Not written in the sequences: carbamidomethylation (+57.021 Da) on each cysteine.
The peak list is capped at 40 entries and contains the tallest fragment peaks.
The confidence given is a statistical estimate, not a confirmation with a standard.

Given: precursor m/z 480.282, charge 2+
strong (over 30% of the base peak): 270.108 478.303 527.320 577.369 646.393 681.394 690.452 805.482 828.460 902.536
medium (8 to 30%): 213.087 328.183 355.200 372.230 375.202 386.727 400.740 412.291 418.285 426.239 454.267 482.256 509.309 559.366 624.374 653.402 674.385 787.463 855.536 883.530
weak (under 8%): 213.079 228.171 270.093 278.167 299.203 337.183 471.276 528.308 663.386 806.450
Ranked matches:
1) GPDIVKAFL: 99%
Mods: none
Calculated monoisotopic mass: 958.5488 Da
Intensity explained: 62%
Backbone bonds with an ion: 7 of 8
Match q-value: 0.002
Observed mass: 958.549 Da
Residues the ladder does not order: K6-A7
Ions assigned: 213.087: PD internal | 228.171: VK internal | 270.108: b3 | 412.291: IVKA internal | 454.267: a5 | 471.276: prec-18(2+) | 478.303: y4 | 482.256: b5 | 577.369: y5 | 624.374: PDIVKA internal | 653.402: a7 | 663.386: b7-18 | 681.394: b7 | 690.452: y6 | 787.463: y7-18 | 805.482: y7 | 828.460: b8 | 902.536: y8

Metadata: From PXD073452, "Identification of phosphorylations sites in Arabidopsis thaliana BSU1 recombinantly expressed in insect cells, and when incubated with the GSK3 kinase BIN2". Sampled organism(s): Arabidopsis thaliana. The peptides come from proteins digested with chymotrypsin.